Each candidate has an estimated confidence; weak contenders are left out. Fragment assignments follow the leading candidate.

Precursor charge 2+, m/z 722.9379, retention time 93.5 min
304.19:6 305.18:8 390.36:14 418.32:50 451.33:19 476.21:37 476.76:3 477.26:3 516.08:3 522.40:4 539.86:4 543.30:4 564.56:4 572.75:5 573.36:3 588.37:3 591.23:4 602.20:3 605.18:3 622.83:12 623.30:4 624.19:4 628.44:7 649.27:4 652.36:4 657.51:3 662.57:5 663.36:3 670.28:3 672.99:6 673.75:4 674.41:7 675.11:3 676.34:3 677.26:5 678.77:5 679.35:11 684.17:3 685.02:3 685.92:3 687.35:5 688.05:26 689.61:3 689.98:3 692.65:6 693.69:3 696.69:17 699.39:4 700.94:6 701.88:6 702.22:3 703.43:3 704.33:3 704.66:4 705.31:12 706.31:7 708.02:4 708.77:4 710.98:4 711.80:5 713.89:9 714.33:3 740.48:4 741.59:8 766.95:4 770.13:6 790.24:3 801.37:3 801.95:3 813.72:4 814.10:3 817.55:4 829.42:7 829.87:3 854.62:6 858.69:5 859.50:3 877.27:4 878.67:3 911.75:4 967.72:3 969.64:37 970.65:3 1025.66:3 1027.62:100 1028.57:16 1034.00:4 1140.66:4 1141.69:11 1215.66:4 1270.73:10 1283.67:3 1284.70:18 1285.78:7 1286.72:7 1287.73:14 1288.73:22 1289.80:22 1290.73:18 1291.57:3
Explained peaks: {"y2": 304.19, "y4": 476.21, "y5": 591.23, "y6": 704.33, "y7": 817.55, "y9": 1027.62, "b1": 418.32, "b3": 628.44, "b4": 741.59, "b5": 854.62, "b6": 969.64, "b8": 1141.69, "b9": 1270.73, "y5-H2O": 573.36, "y6-NH3": 687.35, "a1": 390.36, "p-H2O²⁺": 713.89, "b6 M+1": 970.65, "y9 M+1": 1028.57}
First choice: [TMTpro]-LPLLLDATER - 99%
Modifications: a TMTpro tag on the N-terminus
Molecular formula: C59[13C]7H114N14[15N]2O19
Calculated monoisotopic mass: 1443.8622 Da
Precursor mass error: -0.6 ppm
Share of listed intensity explained: 41%
Cleavages seen: 7 of 9
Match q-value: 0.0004
Source protein: Phenylacetate-coenzyme A ligase (KY5_7674c, A0A291QMB5)
Precursor neutral mass: 1443.861 Da
Order not shown by the fragments: P2-L3, A7-T8

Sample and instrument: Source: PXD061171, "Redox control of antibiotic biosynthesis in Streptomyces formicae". This sample is of Streptomyces formicae origin. Experimental condition: material: whole-cell biomass; medium: SFM agar; time: 5 days growth. The digest was prepared with trypsin. Acquired on Orbitrap Eclipse with CID. Fragment masses are of low resolution, good to about 0.5 m/z.